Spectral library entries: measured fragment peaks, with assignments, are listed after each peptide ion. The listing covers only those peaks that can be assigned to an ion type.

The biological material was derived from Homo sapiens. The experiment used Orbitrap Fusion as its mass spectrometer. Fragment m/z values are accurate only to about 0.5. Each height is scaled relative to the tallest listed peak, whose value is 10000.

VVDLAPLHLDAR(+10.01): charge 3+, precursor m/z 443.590
171.1, 6670 = a2
185.1, 2445 = y1
199.2, 1608 = b2
238.2, 959 = y2-H2O
256.1, 10000 = y2
311.2, 5078 = y5++
371.1, 1177 = y3
416.3, 2559 = y7++
451.9, 1300 = y8++
484.3, 1810 = y4
498.2, 723 = b5
621.4, 3853 = y5
622.3, 1050 = y5 isotope
734.4, 1970 = y6
735.4, 848 = y6 isotope
831.4, 6646 = y7
832.4, 2891 = y7 isotope
902.5, 1460 = y8
Confidence: 0.99

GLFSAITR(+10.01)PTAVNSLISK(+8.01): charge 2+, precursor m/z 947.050
155.1, 2912 = y1
171.1, 1231 = b2
224.1, 1881 = y2-H2O
242.1, 10000 = y2
318.2, 1157 = b3
355.2, 3863 = y3
356.2, 957 = y3 isotope
458.2, 1567 = b5-H2O
468.3, 1128 = y4
476.3, 1377 = b5
555.4, 1343 = y5
563.4, 950 = b11++
589.4, 963 = b6
713.6, 3446 = b14++
856.5, 3431 = b8
857.5, 1575 = b8 isotope
937.9, 1184 = precursor-H2O++
1037.6, 1470 = y10
1054.6, 1048 = b10
1125.6, 1619 = b11
1126.6, 1273 = b11 isotope
1196.7, 1037 = a12
1224.7, 2488 = b12
1225.6, 1928 = b12 isotope
1304.7, 1331 = y12
1305.8, 1005 = y12 isotope
1338.6, 3266 = b13
1339.7, 1352 = b13 isotope
1407.7, 1149 = b14-H2O
1408.7, 1411 = b14-NH3
1425.7, 3101 = b14
1426.7, 2594 = b14 isotope
1538.8, 4615 = b15
1539.8, 4227 = b15 isotope
1651.8, 2858 = b16
1652.8, 3187 = b16 isotope
Confidence: 0.99

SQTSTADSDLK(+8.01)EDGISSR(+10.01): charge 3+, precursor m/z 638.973
185.2, 3150 = y1
199.1, 2659 = b2-NH3
216.1, 8321 = b2
272.1, 2961 = y2
317.2, 1730 = b3
359.1, 3083 = y3
529.3, 7978 = y5
530.4, 2260 = y5 isotope
612.9, 5587 = y11++
644.3, 5163 = y6
670.5, 3712 = y12++
706.0, 5147 = y13++
747.5, 1992 = y14-H2O++
756.5, 4618 = y14++
773.3, 10000 = y7
774.3, 4784 = y7 isotope
800.0, 7241 = y15++
850.6, 6150 = y16++
909.4, 6338 = y8
910.4, 2230 = y8 isotope
1022.5, 4676 = y9
1023.5, 1857 = y9 isotope
1137.6, 2517 = y10
1224.5, 2807 = y11
1225.5, 2084 = y11 isotope
1339.6, 3058 = y12
Confidence: 0.99

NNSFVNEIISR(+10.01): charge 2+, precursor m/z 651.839
120.1, 8188 = F immonium
167.0, 1479 = y1-H2O
185.1, 4250 = y1
201.1, 1917 = a2
212.0, 5156 = b2-NH3
229.1, 6636 = b2
272.1, 3147 = y2
298.1, 5186 = b3-H2O
316.2, 3687 = b3
385.2, 3630 = y3
445.2, 1527 = b4-H2O
498.3, 3860 = y4
499.3, 1311 = y4 isotope
627.4, 2462 = y5
741.4, 10000 = y6
742.3, 4280 = y6 isotope
840.4, 9478 = y7
841.4, 4250 = y7 isotope
987.5, 7725 = y8
988.5, 4153 = y8 isotope
1074.5, 6992 = y9
1075.5, 4775 = y9 isotope
Confidence: 0.99

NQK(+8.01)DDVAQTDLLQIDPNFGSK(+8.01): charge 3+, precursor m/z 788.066
242.1, 2474 = y2
299.2, 996 = y3
446.2, 2310 = y4
454.2, 883 = b8++
543.2, 594 = y5-NH3
553.2, 817 = b10-H2O++
560.3, 760 = y5
562.4, 1863 = b10++
609.3, 866 = b5
640.3, 784 = y6-NH3
657.3, 10000 = y6
658.3, 2847 = y6 isotope
708.3, 1284 = b6
709.1, 693 = b6 isotope
772.3, 2620 = y7
773.3, 997 = y7 isotope
779.3, 1541 = b7
780.4, 634 = b7 isotope
885.4, 2583 = y8
886.4, 1605 = y8 isotope
907.3, 619 = b8
980.4, 1071 = a9
995.4, 692 = y9-H2O
996.5, 2659 = y9-NH3
997.5, 1353 = y9-NH3 isotope
1013.4, 1770 = y9
1014.5, 1320 = y9 isotope
1123.5, 1635 = b10
1124.4, 699 = b10 isotope
1126.5, 1448 = y10
1127.5, 862 = y10 isotope
1236.5, 747 = b11
1237.6, 627 = b11 isotope
Confidence: 0.99